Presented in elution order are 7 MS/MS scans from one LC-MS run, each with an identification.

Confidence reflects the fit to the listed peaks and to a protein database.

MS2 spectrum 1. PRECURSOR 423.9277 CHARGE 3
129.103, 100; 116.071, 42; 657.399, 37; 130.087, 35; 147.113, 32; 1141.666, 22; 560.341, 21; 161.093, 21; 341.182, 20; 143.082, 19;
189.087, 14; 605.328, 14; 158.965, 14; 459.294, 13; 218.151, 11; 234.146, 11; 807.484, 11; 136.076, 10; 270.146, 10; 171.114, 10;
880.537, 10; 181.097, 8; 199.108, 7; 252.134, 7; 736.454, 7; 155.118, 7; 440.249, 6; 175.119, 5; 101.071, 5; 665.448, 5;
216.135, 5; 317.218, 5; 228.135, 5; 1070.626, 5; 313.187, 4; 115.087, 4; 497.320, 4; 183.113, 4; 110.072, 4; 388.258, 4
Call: KAGVIRPVNTSK
Estimated probability: 90%
Also possible: nothing close
Bonds covered: 4 of 11
Identified fragments:
129.103 → y(1)-H2O
130.087 → y(1)-NH3
147.113 → y(1)
183.113 → b(2)-NH3
216.135 → y(2)-H2O
228.135 → internal AGV
234.146 → y(2)
459.294 → b(9)-H2O^2
1070.626 → y(10)
1141.666 → y(11)

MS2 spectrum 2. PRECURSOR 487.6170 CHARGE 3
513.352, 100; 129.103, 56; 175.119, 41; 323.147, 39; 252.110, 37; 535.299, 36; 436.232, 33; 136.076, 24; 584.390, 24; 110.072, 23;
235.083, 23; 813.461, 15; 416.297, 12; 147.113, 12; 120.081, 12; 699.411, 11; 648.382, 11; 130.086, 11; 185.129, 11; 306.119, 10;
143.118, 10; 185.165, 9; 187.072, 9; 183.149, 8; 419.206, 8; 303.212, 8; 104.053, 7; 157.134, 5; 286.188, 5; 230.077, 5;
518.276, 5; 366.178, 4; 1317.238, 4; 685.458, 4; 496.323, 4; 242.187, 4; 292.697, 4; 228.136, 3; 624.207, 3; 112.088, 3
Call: NHALVLNDAPIKR
Estimated probability: 99%
Also possible: nothing close
Bonds covered: 11 of 12 | Protein match: CoA-acylating methylmalonate-semialdehyde dehydrogenase (iolA, A0A0B7GY41)
Identified fragments:
110.072 → Imm-H
112.088 → Imm-R-NH3
157.134 → internal AL-CO
175.119 → y(1)
185.129 → internal AL
187.072 → internal DA
228.136 → internal LN
230.077 → internal ND
235.083 → b(2)-NH3
242.187 → internal IK
252.110 → b(2)
286.188 → y(2)-NH3
292.697 → y(5)^2
303.212 → y(2)
306.119 → b(3)-NH3
323.147 → b(3)
416.297 → y(3)
419.206 → b(4)-NH3
436.232 → b(4)
496.323 → y(4)-NH3
513.352 → y(4)
518.276 → b(5)-NH3
535.299 → b(5)
584.390 → y(5)
648.382 → b(6)
699.411 → y(6)
813.461 → y(7)

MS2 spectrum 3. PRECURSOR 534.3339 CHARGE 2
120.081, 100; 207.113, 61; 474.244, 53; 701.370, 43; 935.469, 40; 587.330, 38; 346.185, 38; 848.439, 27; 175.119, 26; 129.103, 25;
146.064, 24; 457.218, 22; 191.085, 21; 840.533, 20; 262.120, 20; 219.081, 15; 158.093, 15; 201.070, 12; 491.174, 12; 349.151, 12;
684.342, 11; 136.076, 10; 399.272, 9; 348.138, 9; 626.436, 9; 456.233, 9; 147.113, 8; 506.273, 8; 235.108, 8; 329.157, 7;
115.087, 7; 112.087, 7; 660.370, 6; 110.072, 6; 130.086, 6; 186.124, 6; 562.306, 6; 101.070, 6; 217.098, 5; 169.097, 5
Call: AGVDVIRLPK
Estimated probability: 90%
Also possible: nothing close
Bonds covered: 3 of 9 | Protein match: Citrate lyase subunit beta (citE, A0A0B7GXI8)
Identified fragments:
101.070 → a(2)
112.087 → Imm-R-NH3
129.103 → y(1)-H2O
130.086 → y(1)-NH3
147.113 → y(1)
626.436 → y(5)
840.533 → y(7)
Likely co-fragmented peptide: MSFNIQGGGR (2+, m/z 533.76): y(1) 175.119, b(2) 219.081, y(4) 346.185, y(5) 474.244, y(6) 587.330, y(7) 701.370, y(8) 848.439, y(9) 935.469

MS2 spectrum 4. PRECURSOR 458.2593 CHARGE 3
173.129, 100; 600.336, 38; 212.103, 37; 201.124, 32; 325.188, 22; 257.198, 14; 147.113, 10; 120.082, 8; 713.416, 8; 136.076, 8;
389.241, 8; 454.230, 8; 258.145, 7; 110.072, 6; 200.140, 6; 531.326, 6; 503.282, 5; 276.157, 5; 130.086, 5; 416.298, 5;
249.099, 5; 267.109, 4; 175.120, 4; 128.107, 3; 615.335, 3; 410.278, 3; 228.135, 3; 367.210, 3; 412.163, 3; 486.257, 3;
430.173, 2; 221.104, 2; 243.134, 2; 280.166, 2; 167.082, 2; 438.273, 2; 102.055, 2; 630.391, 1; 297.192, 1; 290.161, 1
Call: EHYLSLVDKLR
Estimated probability: 90%
Also possible: nothing close
Bonds covered: 6 of 10 | Protein match: tRNA-2-methylthio-N(6)-dimethylallyladenosine synthase (miaB, A0A0B7GV77)
Identified fragments:
102.055 → a(1)
110.072 → Imm-H
136.076 → Imm-Y
175.120 → y(1)
200.140 → y(3)-NH3^2
249.099 → b(2)-H2O
267.109 → b(2)
412.163 → b(3)-H2O
416.298 → y(3)
430.173 → b(3)
531.326 → y(4)
630.391 → y(5)
Likely co-fragmented peptide: SLLPNIEK (2+, m/z 457.27): y(1) 147.113, b(2) 201.124, y(2) 276.157, y(3) 389.241, y(4) 503.282, y(5) 600.336, y(6) 713.416

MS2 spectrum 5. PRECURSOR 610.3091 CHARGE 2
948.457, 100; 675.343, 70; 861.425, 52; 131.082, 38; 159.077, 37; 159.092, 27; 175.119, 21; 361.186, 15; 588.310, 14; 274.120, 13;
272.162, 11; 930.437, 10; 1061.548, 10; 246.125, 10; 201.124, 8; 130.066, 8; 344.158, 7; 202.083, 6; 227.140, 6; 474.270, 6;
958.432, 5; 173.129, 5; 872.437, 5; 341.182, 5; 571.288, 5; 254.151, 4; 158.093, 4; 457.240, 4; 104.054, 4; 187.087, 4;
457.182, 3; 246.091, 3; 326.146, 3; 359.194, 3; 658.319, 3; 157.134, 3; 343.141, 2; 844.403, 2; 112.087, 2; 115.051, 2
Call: SALSWSNIGER
Estimated probability: 99%
Also possible: nothing close
Bonds covered: 8 of 10 | Protein match: Methionine--tRNA ligase (metG, A0A0B7GWC0)
Identified fragments:
112.087 → Imm-R-NH3
131.082 → a(2)
158.093 → y(1)-NH3
159.077 → b(2)
159.092 → Imm-W
173.129 → internal LS-CO
175.119 → y(1)
201.124 → internal LS
202.083 → internal SN
246.125 → internal SW-CO
254.151 → b(3)-H2O
272.162 → b(3)
274.120 → internal SW
341.182 → b(4)-H2O
344.158 → y(3)-NH3
359.194 → b(4)
361.186 → y(3)
457.240 → y(4)-NH3
474.270 → y(4)
571.288 → y(5)-NH3
588.310 → y(5)
658.319 → y(6)-NH3
675.343 → y(6)
844.403 → y(7)-NH3
861.425 → y(7)
930.437 → y(8)-H2O
948.457 → y(8)
1061.548 → y(9)

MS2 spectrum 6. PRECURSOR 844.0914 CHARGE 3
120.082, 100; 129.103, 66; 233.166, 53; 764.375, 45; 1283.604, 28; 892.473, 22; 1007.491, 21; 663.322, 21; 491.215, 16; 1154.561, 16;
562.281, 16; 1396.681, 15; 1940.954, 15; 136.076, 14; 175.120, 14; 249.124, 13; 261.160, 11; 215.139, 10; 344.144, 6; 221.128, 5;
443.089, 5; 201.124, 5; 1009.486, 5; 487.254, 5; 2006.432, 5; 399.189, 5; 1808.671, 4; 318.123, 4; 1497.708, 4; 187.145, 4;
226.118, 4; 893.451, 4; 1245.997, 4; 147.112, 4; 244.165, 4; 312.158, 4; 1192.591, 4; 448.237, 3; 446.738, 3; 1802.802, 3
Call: FLDDVKSEVTIEFDKTTNLC[+57.0215]R
Estimated probability: 99%
Also possible: nothing close
Bonds covered: 14 of 20 | Protein match: Lipoprotein (TPHV1_20210, A0A0B7GT70)
Identified fragments:
120.082 → Imm-F
175.120 → y(1)
187.145 → internal TI-CO
201.124 → internal VT
215.139 → internal TI
233.166 → a(2)
261.160 → b(2)
318.123 → y(2)-NH3
344.144 → internal LDD
446.738 → y(7)^2
448.237 → y(3)
491.215 → b(4)
562.281 → y(4)
663.322 → y(5)
764.375 → y(6)
892.473 → y(7)
1007.491 → y(8)
1154.561 → y(9)
1283.604 → y(10)
1396.681 → y(11)
1497.708 → y(12)
1940.954 → y(16)

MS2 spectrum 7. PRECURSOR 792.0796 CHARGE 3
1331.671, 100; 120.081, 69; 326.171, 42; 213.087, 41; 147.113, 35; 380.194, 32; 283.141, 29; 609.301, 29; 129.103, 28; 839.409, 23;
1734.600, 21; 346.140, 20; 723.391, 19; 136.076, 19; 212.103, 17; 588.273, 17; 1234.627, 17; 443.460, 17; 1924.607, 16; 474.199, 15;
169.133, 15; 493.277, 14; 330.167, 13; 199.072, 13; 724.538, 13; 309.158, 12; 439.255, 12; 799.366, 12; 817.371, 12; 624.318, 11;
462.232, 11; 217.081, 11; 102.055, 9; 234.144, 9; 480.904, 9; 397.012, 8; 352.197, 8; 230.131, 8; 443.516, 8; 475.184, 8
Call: QFSELPDILPPNALMVFNNSK
Estimated probability: 90%
Also possible: nothing close
Bonds covered: 8 of 20 | Protein match: S-adenosylmethionine:tRNA ribosyltransferase-isomerase (queA, A0A0B7GQ30)
Identified fragments:
102.055 → Imm-E
120.081 → Imm-F
129.103 → y(1)-H2O
147.113 → y(1)
199.072 → internal SE-H2O
212.103 → internal PN
213.087 → internal PD
217.081 → internal SE
234.144 → y(2)
283.141 → internal PNA
309.158 → internal PPN
326.171 → internal LPD
330.167 → internal SEL
346.140 → b(3)-NH3
380.194 → internal PPNA
439.255 → internal LPDI
462.232 → y(4)
474.199 → b(4)-H2O
475.184 → b(4)-NH3
493.277 → internal PPNAL
588.273 → b(5)-NH3
609.301 → y(5)
624.318 → internal PPNALM
799.366 → b(7)-H2O
817.371 → b(7)
839.409 → y(7)
1234.627 → y(11)
1331.671 → y(12)

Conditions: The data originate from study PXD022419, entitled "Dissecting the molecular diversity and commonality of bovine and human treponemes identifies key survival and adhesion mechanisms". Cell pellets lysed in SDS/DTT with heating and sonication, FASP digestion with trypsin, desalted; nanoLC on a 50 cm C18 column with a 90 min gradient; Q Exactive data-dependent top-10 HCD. Peptides were generated by digestion with trypsin. The instrument used was Q Exactive.